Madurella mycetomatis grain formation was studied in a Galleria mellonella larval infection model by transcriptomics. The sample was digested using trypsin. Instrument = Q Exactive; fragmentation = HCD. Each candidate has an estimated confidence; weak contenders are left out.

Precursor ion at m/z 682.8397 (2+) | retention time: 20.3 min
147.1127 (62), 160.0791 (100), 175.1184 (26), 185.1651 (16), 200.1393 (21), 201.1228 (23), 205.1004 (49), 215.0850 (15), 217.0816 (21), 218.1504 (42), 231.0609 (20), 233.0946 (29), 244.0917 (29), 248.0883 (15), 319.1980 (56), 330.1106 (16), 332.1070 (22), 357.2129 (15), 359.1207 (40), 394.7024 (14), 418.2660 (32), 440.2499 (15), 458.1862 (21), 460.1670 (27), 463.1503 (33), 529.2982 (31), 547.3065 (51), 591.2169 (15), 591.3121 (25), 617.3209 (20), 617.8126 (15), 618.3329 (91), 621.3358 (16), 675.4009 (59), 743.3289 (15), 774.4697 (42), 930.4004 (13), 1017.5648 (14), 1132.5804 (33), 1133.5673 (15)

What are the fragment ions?
147.1127 = y1 +K, 218.1504 = y2 +A, 319.1980 = y3 +T, 418.2660 = y4 +V, 547.3065 = y5 +E, 675.4009 = y6 +K, 774.4697 = y7 +V, 1017.5648 = y9 +DQ, 1132.5804 = y10 +D, 617.3209 = y11++ +T, 233.0946 = b2 +MT, 463.1503 = b4 +DD, 591.2169 = b5 +Q, 200.1393 = y2-H2O, 201.1228 = y2-NH3, 529.2982 = y5-H2O, 215.0850 = b2-H2O, 330.1106 = b3-H2O, 930.4004 = b8-NH3, 205.1004 = a2, 217.0816 = TD internal, 231.0609 = DD internal, 244.0917 = DQ internal, 332.1070 = TDD internal, 357.2129 = VKE internal, 359.1207 = DDQ internal, 458.1862 = DDQV internal, 460.1670 = TDDQ internal

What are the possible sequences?
MTDDQVKEVTAK [confident]

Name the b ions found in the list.
b2, b4 and b5.

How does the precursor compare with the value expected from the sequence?
Computed m/z 682.8399, giving -0.4 ppm error.